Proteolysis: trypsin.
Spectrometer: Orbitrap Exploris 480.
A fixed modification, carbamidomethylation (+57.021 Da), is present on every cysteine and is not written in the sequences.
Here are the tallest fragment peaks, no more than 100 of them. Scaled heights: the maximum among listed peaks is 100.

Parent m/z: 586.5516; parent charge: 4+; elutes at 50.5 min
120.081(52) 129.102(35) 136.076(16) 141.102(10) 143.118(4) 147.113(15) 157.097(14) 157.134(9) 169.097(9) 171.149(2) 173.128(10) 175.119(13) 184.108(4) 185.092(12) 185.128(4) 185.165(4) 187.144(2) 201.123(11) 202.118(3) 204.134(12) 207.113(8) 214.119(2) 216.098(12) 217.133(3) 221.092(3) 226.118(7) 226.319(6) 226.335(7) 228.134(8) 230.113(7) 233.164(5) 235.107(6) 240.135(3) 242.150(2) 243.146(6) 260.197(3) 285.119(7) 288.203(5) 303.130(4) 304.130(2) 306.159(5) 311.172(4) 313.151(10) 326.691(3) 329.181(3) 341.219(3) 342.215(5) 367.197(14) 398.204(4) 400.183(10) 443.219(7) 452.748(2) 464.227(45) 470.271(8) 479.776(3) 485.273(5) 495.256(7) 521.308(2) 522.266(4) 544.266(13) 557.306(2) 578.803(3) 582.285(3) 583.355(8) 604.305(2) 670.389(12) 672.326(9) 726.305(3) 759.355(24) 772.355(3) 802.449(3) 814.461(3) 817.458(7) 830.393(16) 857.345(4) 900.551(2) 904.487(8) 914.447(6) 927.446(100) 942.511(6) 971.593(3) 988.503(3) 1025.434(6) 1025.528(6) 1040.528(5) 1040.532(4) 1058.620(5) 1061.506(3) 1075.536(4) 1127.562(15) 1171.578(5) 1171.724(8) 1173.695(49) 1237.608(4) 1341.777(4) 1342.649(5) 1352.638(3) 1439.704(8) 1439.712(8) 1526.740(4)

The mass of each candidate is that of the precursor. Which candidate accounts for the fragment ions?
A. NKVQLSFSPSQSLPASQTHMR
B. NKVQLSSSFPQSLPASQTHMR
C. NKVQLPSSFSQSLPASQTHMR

Answer: A
How many b and y ions does each candidate match? 22 for A, 16 for B and 16 for C.

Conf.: confident
Fragment matches: {"F immonium": 120.081, "internal-PA-CO": 141.102, "internal-SP-CO": 157.097, "internal-PA": 169.097, "internal-LS-CO": 173.128, "y1": 175.119, "internal-SP": 185.092, "internal-LS": 201.123, "internal-QT-CO": 202.118, "internal-SF-CO": 207.113, "internal-SQ": 216.098, "b2-NH3": 226.118, "internal-VQ": 228.134, "internal-QT": 230.113, "internal-SF": 235.107, "internal-QL": 242.150, "b2": 243.146, "internal-SQS-H2O": 285.119, "internal-SQS": 303.130, "y2": 306.159, "internal-QLS-H2O": 311.172, "internal-PSQ": 313.151, "b6-H2O++": 326.691, "internal-QLS": 329.181, "internal-VQL": 341.219, "b3": 342.215, "internal-SPSQ": 400.183, "y3": 443.219, "b8++": 452.748, "y8++": 464.227, "b4": 470.271, "y4": 544.266, "b5": 583.355, "b6": 670.389, "y5": 672.326, "y6": 759.355, "b7": 817.458, "y7": 830.393, "b8": 904.487, "y8": 927.446, "y9": 1040.532, "y10": 1127.562, "y11-H2O": 1237.608, "y12": 1342.649, "y13": 1439.704, "y14": 1526.740}